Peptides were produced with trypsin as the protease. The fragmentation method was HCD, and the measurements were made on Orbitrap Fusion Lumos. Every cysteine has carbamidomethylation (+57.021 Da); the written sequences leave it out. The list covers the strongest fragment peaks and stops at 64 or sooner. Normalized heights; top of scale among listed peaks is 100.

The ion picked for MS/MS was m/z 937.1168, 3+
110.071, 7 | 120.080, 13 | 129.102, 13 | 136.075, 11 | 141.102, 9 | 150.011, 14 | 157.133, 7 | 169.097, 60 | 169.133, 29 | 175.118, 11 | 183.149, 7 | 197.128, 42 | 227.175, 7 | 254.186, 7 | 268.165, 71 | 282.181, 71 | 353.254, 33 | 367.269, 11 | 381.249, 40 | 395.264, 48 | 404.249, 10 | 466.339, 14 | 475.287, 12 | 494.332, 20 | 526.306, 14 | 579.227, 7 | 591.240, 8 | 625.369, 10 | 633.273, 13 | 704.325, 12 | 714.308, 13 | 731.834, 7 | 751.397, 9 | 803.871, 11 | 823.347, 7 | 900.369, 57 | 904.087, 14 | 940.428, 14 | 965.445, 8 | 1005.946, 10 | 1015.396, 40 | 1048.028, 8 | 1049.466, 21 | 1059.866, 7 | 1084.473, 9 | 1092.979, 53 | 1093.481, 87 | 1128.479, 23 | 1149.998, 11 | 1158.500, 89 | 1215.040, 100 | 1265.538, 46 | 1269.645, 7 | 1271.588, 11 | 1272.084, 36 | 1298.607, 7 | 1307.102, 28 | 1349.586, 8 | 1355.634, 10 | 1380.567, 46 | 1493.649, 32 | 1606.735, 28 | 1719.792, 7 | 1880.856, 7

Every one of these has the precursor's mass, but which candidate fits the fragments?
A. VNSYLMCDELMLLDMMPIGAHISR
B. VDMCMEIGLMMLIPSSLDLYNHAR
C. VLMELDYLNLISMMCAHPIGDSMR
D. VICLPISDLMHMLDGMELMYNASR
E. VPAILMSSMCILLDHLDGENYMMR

Choice E, VPAILMSSMCILLDHLDGENYMMR.

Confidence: 99%
Matched peaks:
1215.04  y20^2+
1158.50  y19^2+
1093.48  y18^2+ isotope
282.18  internal PAI
268.17  b3
169.10  internal PA
900.37  y7
1092.98  y18^2+
395.26  internal PAIL
1380.57  y11
1265.54  y10
197.13  b2
1015.40  y8
381.25  b4
353.25  a4
1493.65  y12
169.13  a2
1307.10  y22^2+
1606.74  y13
1128.48  y9
1049.47  y17^2+
494.33  b5
940.43  y15^2+
526.31  internal PAILM
466.34  a5
904.09  y23^3+
633.27  y10^2+
714.31  y5
1271.59  y21^2+
803.87  y13^2+
136.08  Y immonium
175.12  y1
625.37  b6
1355.63  y23^2+
1005.95  y16^2+
1084.47  y18-NH3^2+
141.10  internal PA-CO
227.18  internal IL
110.07  H immonium